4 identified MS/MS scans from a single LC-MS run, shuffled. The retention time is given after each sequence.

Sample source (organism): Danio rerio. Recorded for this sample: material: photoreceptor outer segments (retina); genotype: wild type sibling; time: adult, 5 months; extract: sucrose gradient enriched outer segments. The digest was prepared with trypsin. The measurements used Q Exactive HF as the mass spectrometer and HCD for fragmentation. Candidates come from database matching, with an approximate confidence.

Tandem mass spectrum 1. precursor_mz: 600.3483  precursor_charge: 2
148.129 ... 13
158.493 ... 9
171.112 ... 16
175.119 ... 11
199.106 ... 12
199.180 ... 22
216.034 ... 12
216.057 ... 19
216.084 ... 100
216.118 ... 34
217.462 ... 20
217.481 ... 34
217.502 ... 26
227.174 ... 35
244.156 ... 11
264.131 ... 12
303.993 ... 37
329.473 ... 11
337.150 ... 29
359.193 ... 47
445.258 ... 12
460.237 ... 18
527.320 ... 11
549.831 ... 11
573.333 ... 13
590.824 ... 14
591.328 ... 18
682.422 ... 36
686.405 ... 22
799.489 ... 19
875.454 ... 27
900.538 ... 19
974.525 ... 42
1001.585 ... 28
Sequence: TPTTILLTPDK (99%)
Annotated peaks: 359.193 = y3 | 460.237 = y4 | 686.405 = y6 | 799.489 = y7 | 900.538 = y8 | 1001.585 = y9 | 549.831 = y10²⁺ | 199.106 = b2 | 171.112 = a2
Elution time: 60.1 minutes

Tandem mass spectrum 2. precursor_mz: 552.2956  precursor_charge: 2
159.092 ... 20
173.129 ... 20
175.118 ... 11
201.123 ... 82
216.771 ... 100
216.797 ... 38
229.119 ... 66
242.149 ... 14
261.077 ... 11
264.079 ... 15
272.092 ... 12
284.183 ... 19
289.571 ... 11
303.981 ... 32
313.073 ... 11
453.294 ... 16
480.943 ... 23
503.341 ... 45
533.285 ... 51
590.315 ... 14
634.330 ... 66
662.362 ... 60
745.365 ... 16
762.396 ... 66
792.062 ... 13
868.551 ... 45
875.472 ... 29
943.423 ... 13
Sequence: DLLQTPNFR (99%)
Annotated peaks: 175.118 = y1 | 533.285 = y4 | 634.330 = y5 | 762.396 = y6 | 875.472 = y7 | 229.119 = b2 | 745.365 = y6-NH3 | 201.123 = a2 | 242.149 = internal LQ
Elution time: 66.5 minutes

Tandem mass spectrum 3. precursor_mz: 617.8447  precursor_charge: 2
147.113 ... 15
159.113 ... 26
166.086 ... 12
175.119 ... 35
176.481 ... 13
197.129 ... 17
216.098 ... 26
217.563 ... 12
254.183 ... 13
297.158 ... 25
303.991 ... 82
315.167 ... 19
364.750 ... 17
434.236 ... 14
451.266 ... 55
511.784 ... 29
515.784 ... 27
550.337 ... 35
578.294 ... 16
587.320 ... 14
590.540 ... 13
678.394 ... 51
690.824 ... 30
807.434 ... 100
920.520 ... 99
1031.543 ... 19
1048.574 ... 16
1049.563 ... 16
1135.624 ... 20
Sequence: VSQLEQVYIR (99%)
Annotated peaks: 175.119 = y1 | 451.266 = y3 | 550.337 = y4 | 678.394 = y5 | 807.434 = y6 | 920.520 = y7 | 1048.574 = y8 | 315.167 = b3 | 434.236 = y3-NH3 | 1031.543 = y8-NH3 | 515.784 = y8-H2O²⁺ | 297.158 = b3-H2O | 159.113 = a2 | 216.098 = internal SQ
Elution time: 55.6 minutes

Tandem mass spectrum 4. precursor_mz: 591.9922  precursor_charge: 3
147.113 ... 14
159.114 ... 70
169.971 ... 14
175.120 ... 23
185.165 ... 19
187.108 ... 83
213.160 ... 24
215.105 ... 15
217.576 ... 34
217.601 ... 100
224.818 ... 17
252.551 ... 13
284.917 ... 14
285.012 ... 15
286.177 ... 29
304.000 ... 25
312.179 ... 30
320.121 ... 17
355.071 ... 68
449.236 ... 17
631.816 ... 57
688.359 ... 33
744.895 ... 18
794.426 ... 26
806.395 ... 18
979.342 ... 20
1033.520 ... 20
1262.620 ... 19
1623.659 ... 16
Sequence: SVVIITQNIDELHHR (99%)
Annotated peaks: 175.120 = y1 | 312.179 = y2 | 449.236 = y3 | 806.395 = y6 | 1033.520 = y8 | 1262.620 = y10 | 631.816 = y10²⁺ | 688.359 = y11²⁺ | 744.895 = y12²⁺ | 794.426 = y13²⁺ | 187.108 = b2 | 286.177 = b3 | 159.114 = a2 | 185.165 = internal VI-CO | 213.160 = internal VI
Elution time: 59.4 minutes